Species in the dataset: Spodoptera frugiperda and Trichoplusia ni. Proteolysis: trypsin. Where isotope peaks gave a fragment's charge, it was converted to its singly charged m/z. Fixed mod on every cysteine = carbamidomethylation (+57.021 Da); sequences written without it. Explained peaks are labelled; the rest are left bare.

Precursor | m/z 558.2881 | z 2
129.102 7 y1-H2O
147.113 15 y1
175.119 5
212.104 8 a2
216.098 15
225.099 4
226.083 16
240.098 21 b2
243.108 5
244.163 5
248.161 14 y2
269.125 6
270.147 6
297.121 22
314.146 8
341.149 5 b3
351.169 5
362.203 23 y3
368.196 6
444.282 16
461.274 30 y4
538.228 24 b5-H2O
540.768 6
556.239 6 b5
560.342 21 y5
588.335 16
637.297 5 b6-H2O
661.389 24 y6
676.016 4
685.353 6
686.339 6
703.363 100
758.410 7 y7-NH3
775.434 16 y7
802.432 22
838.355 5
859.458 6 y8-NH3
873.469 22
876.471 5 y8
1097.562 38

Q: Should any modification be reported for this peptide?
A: Yes. On the peptide: cyclisation to pyroglutamate on the N-terminus.

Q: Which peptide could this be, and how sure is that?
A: (-17.03)-QQTNTVVNTK
Estimated confidence: 0.99

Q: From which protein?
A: Protein FAM32A-like (LOC113502454, A0A7E5WHJ0, Trichoplusia ni), residues 49 to 58.

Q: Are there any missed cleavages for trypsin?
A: No missed sites.

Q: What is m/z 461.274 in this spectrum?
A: m/z 461.274 is due to y4, that is, the last 4 residues (VNTK), charge 1+.

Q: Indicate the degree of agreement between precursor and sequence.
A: A theoretical m/z of 558.2882 puts the error at -0.2 ppm.